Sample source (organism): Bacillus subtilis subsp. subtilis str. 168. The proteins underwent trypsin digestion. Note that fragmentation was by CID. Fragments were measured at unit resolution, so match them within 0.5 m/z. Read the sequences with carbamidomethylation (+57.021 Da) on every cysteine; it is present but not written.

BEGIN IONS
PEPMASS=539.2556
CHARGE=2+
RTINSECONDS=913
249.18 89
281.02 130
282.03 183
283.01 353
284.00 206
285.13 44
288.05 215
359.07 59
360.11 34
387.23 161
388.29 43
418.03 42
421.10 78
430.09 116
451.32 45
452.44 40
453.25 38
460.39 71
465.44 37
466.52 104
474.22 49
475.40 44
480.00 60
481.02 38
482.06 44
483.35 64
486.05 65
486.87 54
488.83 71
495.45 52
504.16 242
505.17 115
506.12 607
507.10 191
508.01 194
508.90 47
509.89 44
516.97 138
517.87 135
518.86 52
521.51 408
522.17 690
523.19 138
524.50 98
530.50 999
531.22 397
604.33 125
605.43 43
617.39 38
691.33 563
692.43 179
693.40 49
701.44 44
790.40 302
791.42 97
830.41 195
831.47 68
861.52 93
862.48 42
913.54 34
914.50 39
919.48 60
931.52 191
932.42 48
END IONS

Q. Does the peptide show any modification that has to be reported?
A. None to report.

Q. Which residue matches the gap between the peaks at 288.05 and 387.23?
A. It works out to 99.18, which fits valine (V) (residue mass 99.07).

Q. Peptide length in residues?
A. It has 10 residues.

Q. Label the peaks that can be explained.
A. 604.33 y5, 691.33 y6, 790.40 y7, 919.48 y8, 460.39 y8++, 488.83 y9++, 288.05 b3, 387.23 b4, 474.22 b5, 931.52 b9, 530.50 precursor-H2O++, 531.22 precursor-NH3++, 388.29 b4 isotope, 605.43 y5 isotope, 692.43 y6 isotope, 791.42 y7 isotope, 932.42 b9 isotope

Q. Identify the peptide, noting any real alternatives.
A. TGEVSDDNLK
Reliability: 0.99